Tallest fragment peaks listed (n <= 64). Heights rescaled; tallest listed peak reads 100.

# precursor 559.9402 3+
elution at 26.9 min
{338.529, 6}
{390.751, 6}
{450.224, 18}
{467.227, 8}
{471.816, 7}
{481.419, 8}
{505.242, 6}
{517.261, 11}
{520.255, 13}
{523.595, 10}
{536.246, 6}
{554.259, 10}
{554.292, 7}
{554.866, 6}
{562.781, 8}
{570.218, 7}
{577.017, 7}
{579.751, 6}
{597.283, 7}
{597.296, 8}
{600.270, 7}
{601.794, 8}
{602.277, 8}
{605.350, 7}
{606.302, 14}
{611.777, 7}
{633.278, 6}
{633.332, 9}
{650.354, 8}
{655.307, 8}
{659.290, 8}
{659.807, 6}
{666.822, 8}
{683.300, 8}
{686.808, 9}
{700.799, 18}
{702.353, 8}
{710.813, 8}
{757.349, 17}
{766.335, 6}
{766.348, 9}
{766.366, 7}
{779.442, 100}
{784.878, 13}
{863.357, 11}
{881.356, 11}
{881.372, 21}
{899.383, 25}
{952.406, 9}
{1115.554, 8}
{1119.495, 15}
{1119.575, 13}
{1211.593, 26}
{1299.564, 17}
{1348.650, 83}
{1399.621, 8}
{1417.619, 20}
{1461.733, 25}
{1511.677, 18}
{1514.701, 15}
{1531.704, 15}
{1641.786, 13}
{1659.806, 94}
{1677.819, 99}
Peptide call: ESIHSETDFRDTLK [99%]
Modified residues: none | Formula: C71H112N20O27 | Monoisotopic mass: 1676.8006 Da | Precursor error: -1.1 ppm | Backbone bonds with an ion: 8 of 13 | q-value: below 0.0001 | From protein: Phospho-sugar mutase (D1632_11660, A0A3M7L8J5) | Species: Chryseobacterium nematophagum | Measured neutral mass: 1676.799 Da
What each peak is:
y_11^3	450.224
b_4	467.227
int TDFR	520.255
b_5-H2O	536.246
b_5	554.259
y_9^2	562.781
y_10-H2O^2	597.296
y_10^2	606.302
a_6	655.307
b_11^2	659.290
b_6	683.300
b_13-H2O^2	757.349
b_7-H2O	766.335
b_13^2	766.348
y_6	779.442
b_8-H2O	881.356
b_8	899.383
y_10	1211.593
b_11-H2O	1299.564
y_11	1348.650
y_12	1461.733
b_13	1531.704
precursor	1677.819

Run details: The sample material stems from Chryseobacterium nematophagum. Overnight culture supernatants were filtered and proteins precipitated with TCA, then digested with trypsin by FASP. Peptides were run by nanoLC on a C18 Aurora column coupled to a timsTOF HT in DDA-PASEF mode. The sample: material: culture supernatant (secreted proteins); time: overnight culture; extract: TCA precipitation. The enzyme used for digestion was trypsin. Source instrument: timsTOF HT.